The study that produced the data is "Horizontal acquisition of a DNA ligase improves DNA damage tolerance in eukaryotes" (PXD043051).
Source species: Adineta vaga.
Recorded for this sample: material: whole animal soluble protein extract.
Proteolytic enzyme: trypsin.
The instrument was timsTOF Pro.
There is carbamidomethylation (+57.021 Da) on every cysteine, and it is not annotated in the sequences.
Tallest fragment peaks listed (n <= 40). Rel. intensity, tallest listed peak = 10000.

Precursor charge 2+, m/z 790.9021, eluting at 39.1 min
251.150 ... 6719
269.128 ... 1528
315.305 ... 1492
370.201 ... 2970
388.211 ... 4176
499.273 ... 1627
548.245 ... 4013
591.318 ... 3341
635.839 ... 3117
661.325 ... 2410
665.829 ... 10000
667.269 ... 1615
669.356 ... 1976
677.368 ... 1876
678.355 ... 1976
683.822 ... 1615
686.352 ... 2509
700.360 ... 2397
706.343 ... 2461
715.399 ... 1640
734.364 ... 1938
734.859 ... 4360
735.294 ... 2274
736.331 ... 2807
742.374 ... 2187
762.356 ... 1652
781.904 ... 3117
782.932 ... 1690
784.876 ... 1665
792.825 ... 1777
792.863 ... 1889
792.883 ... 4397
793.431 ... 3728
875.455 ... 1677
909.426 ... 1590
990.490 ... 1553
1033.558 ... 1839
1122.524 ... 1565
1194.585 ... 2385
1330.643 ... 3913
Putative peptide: IHHCITLDMLAEK
ID confidence: 65%
Could also be: IHHCITIDMLAEK, 35%
Mass alone cannot separate the I and L versions.
Fragment assignments (best match): y5 = 591.318, y6 = 706.343, y9 = 1033.558, y11 = 1330.643, y11^2 = 665.829, y12^2 = 734.364, b2 = 251.150, b3 = 388.211, b4 = 548.245, b5 = 661.325, b7 = 875.455, b8 = 990.490, b3-H2O = 370.201, p-H2O^2 = 781.904